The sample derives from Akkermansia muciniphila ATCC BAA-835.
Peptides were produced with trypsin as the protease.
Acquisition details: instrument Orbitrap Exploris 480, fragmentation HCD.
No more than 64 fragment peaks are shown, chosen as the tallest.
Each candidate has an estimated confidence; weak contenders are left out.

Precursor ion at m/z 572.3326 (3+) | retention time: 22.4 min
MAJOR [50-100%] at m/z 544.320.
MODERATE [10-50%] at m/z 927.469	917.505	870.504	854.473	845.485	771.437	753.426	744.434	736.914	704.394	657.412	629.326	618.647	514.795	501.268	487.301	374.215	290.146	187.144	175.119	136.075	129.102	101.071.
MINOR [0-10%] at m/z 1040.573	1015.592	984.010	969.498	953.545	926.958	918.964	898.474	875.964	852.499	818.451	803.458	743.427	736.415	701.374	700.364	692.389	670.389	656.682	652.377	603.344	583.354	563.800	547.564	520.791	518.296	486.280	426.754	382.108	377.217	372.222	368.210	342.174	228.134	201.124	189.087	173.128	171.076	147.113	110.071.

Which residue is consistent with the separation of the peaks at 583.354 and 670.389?
Subtraction gives 87.035, which matches the residue mass of serine (S) (87.032).

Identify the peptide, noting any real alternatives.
{"KLAAAAGSTVTSLGIAQR": 0.99}

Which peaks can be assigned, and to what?
immonium Q (101.071); int. ST-H2O (171.076); int. TV-CO (173.128); y1 (175.119); int. ST (189.087); int. TV (201.124); y3 (374.215); b9-H2O 2+ (377.217); b10-H2O 2+ (426.754); b11 2+ (486.280); y4 (487.301); y10-NH3 2+ (514.795); b12-H2O 2+ (520.791); y5 (544.320); b7 (583.354); b8-H2O (652.377); b8 (670.389); y7 (744.434); b9-H2O (753.426); b9 (771.437); y8 (845.485); b10-H2O (852.499); b10 (870.504); b11-H2O (953.545); b12-H2O (1040.573)

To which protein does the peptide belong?
Outer membrane autotransporter barrel domain protein (Amuc_1537, B2ULH1), residues 2823 to 2840.

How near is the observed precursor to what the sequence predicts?
Since the calculated m/z is 572.3319, the error works out to +1.3 ppm.